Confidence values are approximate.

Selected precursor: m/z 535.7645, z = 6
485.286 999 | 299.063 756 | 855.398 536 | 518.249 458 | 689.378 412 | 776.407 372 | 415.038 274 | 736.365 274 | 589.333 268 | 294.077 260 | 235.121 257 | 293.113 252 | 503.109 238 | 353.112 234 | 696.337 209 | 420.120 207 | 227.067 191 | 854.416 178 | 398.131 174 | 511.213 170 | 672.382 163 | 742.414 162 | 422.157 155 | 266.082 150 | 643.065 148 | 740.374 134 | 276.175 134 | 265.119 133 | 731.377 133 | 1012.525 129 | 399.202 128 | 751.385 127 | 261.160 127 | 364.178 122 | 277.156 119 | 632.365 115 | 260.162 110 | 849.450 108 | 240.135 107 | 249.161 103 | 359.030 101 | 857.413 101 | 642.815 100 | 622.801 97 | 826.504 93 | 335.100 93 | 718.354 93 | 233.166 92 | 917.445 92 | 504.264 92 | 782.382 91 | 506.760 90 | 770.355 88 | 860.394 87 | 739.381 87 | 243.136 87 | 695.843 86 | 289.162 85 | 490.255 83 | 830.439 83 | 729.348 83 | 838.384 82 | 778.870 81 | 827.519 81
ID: EDGNILGHKLEYNYNSHNVYIM(+15.99)ADKQK
Conf.: low
Measured neutral mass: 3208.543 Da
Matched peaks: b2-H2O at 227.07; b4-H2O at 398.13; y8++ at 506.76; b5-H2O at 511.21; y5 at 589.33; y6-H2O at 718.35; y6 at 736.37; y13++ at 782.38; y7 at 849.45; y14-NH3++ at 855.40

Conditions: This one is from Homo sapiens. Sample conditions: strain: HEK293T; material: cells; genotype: overexpression of Flag-tagged human RIPK1; treatment: anti-Flag pull-down of Flag-RIPK1; extract: anti-Flag immunoprecipitate, in-gel tryptic digest. The protease here was trypsin. These are HCD spectra acquired on Orbitrap Fusion.